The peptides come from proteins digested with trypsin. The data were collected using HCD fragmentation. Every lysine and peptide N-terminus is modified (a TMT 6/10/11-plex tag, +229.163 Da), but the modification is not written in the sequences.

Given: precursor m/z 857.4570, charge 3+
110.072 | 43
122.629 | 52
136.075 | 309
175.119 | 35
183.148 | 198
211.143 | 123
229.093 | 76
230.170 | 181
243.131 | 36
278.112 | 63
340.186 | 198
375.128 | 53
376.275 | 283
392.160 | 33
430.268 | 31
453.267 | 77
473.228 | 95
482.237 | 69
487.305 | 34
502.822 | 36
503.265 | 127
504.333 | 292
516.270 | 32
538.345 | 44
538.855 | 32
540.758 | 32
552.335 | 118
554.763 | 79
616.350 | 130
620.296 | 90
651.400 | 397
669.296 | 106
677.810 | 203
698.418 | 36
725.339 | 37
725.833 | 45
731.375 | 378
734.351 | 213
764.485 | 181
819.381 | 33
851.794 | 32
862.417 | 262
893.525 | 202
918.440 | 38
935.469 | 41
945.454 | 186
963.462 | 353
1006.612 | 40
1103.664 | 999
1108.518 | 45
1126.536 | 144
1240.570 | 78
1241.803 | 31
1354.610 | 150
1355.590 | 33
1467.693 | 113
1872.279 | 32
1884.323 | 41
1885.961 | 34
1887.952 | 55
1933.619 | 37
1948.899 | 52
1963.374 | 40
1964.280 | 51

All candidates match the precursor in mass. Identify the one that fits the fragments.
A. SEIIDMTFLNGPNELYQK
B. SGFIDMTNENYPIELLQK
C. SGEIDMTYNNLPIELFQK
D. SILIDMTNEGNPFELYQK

Choice C, SGEIDMTYNNLPIELFQK.

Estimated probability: 0.90
Marked peaks: Imm-Y 136.075; int(LP-CO) 183.148; int(LP) 211.143; int(NN) 229.093; whole tag 230.170; int(YN) 278.112; int(PIE) 340.186; y1 376.275; int(LPIE) 453.267; y2-NH3 487.305; b3 503.265; y2 504.333; y7++ 552.335; b4 616.350; y3 651.400; b5 731.375; y4 764.485; b6 862.417; y5 893.525; a7 935.469; b7-H2O 945.454; b7 963.462; y6 1006.612; y7 1103.664; b8-H2O 1108.518; b8 1126.536; b9 1240.570; b10 1354.610; b11 1467.693